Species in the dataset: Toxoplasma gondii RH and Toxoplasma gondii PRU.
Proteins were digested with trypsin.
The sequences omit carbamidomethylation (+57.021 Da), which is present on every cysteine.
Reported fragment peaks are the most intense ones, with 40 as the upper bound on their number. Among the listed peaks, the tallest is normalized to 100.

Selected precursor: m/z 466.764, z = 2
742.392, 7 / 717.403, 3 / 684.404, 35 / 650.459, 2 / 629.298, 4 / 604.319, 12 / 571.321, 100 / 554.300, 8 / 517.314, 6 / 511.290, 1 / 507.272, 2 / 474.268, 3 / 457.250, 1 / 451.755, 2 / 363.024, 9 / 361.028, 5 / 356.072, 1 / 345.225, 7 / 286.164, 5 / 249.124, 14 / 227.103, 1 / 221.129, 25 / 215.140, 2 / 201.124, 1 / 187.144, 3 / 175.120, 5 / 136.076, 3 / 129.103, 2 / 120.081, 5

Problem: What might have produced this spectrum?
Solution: TFIPEGLR (confidence 99%)

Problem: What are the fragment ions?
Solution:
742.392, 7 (unknown) / 717.403, 3 (unknown) / 684.404, 35 (y_6) / 650.459, 2 (unknown) / 629.298, 4 (unknown) / 604.319, 12 (unknown) / 571.321, 100 (y_5) / 554.300, 8 (y_5-NH3) / 517.314, 6 (unknown) / 511.290, 1 (unknown) / 507.272, 2 (unknown) / 474.268, 3 (y_4) / 457.250, 1 (unknown) / 451.755, 2 (unknown) / 363.024, 9 (unknown) / 361.028, 5 (unknown) / 356.072, 1 (unknown) / 345.225, 7 (y_3) / 286.164, 5 (y_5 2+) / 249.124, 14 (b_2) / 227.103, 1 (int. PE) / 221.129, 25 (a_2) / 215.140, 2 (unknown) / 201.124, 1 (unknown) / 187.144, 3 (unknown) / 175.120, 5 (y_1) / 136.076, 3 (unknown) / 129.103, 2 (unknown) / 120.081, 5 (immonium F)

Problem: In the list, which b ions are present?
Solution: b2.

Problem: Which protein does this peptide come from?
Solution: Uncharacterized protein (BN1205_062960, V4ZEN8, Toxoplasma gondii), residues 3857 to 3864.

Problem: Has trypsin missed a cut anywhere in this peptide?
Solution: Missed sites: 0.

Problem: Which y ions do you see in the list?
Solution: y1, y3, y4, y5 and y6.